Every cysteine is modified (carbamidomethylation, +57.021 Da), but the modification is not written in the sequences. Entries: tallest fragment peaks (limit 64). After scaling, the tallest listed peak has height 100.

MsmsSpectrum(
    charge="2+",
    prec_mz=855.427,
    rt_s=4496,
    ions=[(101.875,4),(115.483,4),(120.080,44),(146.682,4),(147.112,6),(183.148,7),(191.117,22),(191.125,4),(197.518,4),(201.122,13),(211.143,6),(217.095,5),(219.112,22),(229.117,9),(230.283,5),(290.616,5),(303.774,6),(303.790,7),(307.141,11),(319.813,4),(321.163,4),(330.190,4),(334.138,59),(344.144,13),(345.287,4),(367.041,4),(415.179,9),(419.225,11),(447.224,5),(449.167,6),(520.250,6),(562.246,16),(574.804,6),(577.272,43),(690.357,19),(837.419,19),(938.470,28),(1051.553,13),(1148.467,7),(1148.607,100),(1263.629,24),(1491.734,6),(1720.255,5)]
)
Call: FADLDPLTFIGGGVCK
ID confidence: almost certain, 99%
Molecular formula: C78H120N18O23S | Share of listed intensity explained: 86% | Bonds covered: 12 of 15 | Measured neutral mass: 1708.839 Da | Order taken from the database: F1-A2, G12-V14
Fragment assignments: 120.080 [immonium F]; 147.112 [y1]; 183.148 [internal-PL-CO]; 191.117 [a2]; 201.122 [internal-DL-CO]; 211.143 [internal-PL]; 219.112 [b2]; 229.117 [internal-DL]; 307.141 [y2]; 334.138 [b3]; 344.144 [internal-DLD]; 415.179 [internal-ADLD]; 419.225 [a4]; 447.224 [b4]; 520.250 [y5]; 562.246 [b5]; 574.804 [y11++]; 577.272 [y6]; 690.357 [y7]; 837.419 [y8]; 938.470 [y9]; 1051.553 [y10]; 1148.607 [y11]; 1263.629 [y12]; 1491.734 [y14]

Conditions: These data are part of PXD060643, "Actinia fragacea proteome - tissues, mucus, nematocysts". The sample analysed here came from Actinia fragacea. The proteins were cleaved with trypsin. Instrument used: Q Exactive HF. Fragmentation used: HCD.